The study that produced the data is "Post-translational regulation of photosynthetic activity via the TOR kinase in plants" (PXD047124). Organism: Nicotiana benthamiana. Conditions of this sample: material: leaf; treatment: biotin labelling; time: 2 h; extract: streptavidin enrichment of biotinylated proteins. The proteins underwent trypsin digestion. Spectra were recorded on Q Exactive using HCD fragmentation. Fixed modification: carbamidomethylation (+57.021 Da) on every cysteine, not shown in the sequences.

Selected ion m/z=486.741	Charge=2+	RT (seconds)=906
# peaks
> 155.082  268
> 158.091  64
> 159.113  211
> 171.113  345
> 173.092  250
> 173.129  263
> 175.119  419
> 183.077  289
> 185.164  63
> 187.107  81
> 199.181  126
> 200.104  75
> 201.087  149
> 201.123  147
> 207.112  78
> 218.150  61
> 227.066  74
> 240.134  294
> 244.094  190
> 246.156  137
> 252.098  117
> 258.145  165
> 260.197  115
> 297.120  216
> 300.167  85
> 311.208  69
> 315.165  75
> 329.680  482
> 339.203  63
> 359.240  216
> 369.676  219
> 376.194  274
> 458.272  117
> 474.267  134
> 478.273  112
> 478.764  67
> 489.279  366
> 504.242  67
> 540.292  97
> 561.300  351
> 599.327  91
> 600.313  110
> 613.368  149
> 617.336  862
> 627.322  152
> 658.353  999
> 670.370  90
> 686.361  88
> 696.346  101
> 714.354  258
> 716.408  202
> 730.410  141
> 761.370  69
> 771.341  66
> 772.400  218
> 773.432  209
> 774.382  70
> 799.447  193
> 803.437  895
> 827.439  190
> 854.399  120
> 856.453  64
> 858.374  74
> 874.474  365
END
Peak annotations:
  658.353 y6+
  329.680 y6++
  175.119 y1+
  561.300 y5+
  183.077 b2-H2O+
  173.092 a2+
  772.400 y7+
  297.120 b3-H2O+
  359.240 y3+
  201.087 b2+
  246.156 y2+
  474.267 y4+
  158.091 y1-NH3+
Top hit: EANPSDLAR (confidence 0.99)
Chemical formula: C39H65N13O16 | Matched intensity: 31% | Bond coverage: 7 of 8 | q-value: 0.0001 | Neutral mass: 971.467 Da | Order not fixed by the main ion series: E1-A2
Likely co-fragmented peptide: VASVQISNR, charge 2, m/z 487.27; its peaks: b2+ 171.113, b3+ 258.145, y3+ 376.194, y4+ 489.279, y5+ 617.336, y6+ 716.408, y7+ 803.437, y8+ 874.474